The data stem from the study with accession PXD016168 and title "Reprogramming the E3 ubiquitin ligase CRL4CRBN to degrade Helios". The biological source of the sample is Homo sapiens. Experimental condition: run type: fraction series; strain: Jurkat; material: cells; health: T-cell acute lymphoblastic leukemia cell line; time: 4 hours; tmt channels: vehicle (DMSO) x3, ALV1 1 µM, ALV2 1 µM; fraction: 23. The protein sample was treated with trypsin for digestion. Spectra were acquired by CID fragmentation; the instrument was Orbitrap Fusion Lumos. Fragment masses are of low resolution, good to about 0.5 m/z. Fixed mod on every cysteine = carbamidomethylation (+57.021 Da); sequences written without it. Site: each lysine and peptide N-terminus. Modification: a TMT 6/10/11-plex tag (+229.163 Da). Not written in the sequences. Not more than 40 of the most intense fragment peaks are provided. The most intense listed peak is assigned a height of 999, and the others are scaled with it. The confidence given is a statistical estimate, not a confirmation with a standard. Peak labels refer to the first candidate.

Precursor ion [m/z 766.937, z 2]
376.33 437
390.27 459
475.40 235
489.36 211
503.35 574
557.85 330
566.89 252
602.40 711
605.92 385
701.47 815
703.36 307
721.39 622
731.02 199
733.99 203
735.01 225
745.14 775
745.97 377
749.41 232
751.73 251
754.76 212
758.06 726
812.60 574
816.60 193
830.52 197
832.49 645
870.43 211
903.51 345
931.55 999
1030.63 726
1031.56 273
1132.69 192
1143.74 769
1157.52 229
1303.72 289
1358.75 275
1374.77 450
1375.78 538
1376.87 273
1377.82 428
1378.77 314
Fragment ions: 701.47 y6, 830.52 y7, 931.55 y8, 1030.63 y9, 1143.74 y10, 390.27 b1, 503.35 b2, 602.40 b3, 703.36 b4, 832.49 b5, 903.51 b6, 1132.69 b8, 1358.75 b10, 475.40 a2, 758.06 precursor-H2O 2+
Matches:
1. CLVTEAQTLLR | 99%
Formula: C63[13C]4H118N17[15N]O20S; Calculated mass: 1531.8595 Da; Matched intensity: 48%; Bond coverage: 8 of 10; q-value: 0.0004; From protein: Radical S-adenosyl methionine domain-containing protein 1, mitochondrial (RSAD1, Q9HA92); Residues: 74-84; Species: Homo sapiens; Stretches of unproven order: Q7-T8